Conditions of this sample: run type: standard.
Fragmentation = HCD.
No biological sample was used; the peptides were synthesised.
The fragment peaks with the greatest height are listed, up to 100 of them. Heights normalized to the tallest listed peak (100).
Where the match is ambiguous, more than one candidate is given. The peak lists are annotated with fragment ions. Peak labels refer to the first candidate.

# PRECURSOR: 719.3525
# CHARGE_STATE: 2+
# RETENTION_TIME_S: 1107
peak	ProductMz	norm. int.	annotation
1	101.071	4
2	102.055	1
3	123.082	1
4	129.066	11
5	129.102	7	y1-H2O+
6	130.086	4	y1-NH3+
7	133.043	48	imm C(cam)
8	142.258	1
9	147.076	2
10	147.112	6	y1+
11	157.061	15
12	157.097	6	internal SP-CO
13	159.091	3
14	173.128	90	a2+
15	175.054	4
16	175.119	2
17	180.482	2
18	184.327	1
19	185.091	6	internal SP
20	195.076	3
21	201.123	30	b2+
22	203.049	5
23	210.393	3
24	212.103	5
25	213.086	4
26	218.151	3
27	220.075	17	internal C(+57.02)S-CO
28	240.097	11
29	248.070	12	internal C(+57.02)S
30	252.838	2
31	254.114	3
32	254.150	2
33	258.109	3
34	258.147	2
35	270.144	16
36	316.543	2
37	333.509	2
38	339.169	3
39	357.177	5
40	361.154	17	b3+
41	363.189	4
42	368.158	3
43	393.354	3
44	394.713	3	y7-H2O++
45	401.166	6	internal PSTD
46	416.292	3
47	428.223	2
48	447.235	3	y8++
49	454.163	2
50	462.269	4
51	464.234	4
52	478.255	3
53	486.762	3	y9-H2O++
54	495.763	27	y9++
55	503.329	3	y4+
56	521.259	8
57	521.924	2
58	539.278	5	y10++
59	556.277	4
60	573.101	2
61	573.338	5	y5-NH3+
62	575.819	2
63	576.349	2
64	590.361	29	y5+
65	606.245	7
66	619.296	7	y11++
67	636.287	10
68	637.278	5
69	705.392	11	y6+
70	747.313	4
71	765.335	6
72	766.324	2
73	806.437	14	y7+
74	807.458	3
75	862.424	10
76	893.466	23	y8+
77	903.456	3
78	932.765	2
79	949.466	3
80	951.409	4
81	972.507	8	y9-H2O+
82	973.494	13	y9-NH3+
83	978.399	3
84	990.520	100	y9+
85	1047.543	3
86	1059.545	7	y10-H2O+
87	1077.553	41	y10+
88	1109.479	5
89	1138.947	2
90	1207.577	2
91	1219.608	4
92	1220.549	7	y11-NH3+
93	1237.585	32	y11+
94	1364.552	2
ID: SIC(+57.02)SPSTDSSRIK
P(correct): 99%
Modified residues: carbamidomethylation on C3; Formula: C57H100N18O23S; Calculated mass: 1436.6929 Da; Precursor error: -1.7 ppm; Share of listed intensity explained: 70%; Bonds covered: 9 of 12; Order not shown by the fragments: S1-I2, S10-I12